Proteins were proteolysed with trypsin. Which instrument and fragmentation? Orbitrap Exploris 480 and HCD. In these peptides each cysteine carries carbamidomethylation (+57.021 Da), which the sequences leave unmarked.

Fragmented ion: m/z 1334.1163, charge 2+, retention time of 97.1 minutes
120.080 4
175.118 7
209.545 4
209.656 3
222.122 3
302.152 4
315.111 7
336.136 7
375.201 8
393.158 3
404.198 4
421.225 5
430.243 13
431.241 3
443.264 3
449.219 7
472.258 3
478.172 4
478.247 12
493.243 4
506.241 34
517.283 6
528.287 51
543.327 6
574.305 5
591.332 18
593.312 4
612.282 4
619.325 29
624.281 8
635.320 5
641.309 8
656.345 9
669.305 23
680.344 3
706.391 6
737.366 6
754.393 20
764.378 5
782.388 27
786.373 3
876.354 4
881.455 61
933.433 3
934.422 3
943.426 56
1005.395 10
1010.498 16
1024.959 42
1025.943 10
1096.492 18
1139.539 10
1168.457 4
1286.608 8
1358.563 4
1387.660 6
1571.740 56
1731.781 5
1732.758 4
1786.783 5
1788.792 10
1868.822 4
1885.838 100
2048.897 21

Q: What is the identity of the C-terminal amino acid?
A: R (arginine).

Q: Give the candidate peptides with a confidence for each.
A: GIFGMIYPGCPSTFEEPQQPQQR (0.99)

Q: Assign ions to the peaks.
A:
y16	1885.838
y7	881.455
y13	1571.740
y16++	943.426
y4	528.287
y17++	1024.959
b5	506.241
b6	619.325
b7	782.388
y17	2048.897
a7	754.393
b10	1096.492
a6	591.332
y8	1010.498
a5	478.247
y15	1788.792
y9	1139.539
y5	656.345
y10	1286.608
b4	375.201
y1	175.118
int PGC	315.111
int FGM	336.136
int IFGM	449.219
y11	1387.660
y14	1731.781
b16	1786.783
b7-H2O	764.378
Imm-F	120.080
int YPGC	478.172
y16-NH3	1868.822
int GMI	302.152
y16-H2O++	934.422
y13++	786.373

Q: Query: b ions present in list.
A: b4, b5, b6, b7, b10 and b16.

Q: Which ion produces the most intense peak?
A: The m/z 1885.838 peak is y16, meaning the last 16 residues (PGCPSTFEEPQQPQQR), charge 1+.